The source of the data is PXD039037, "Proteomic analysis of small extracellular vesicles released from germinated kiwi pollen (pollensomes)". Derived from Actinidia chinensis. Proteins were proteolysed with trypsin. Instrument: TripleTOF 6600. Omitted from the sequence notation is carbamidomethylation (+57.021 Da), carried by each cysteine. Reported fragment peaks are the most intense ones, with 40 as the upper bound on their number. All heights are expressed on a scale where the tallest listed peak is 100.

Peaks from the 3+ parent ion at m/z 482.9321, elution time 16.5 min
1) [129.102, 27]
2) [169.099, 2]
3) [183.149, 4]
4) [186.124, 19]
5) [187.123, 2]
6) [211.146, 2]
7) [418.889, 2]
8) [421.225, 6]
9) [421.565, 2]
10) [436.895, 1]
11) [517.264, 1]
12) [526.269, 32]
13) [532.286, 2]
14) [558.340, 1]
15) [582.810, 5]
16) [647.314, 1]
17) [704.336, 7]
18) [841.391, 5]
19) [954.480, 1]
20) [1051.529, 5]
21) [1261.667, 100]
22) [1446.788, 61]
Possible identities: {"GKPLPIHGDGSNVR": "99%"}
Molecular formula: C62H103N21O19
Calculated monoisotopic mass: 1445.7739 Da
Backbone bonds with an ion: 8 of 13
Residues whose order the peaks leave open: G1-K2, G10-R14
Interpreted peaks:
y12: 1261.667
parent: 1446.788
y10 2+: 526.269
b2: 186.124
y7: 704.336
y12 3+: 421.225
y10: 1051.529
y8: 841.391
y11 2+: 582.810
internal PL-CO: 183.149
y5: 532.286
b2-NH3: 169.099
internal PL: 211.146
internal PLPIH: 558.340
y10-H2O 2+: 517.264
y9: 954.480
y6: 647.314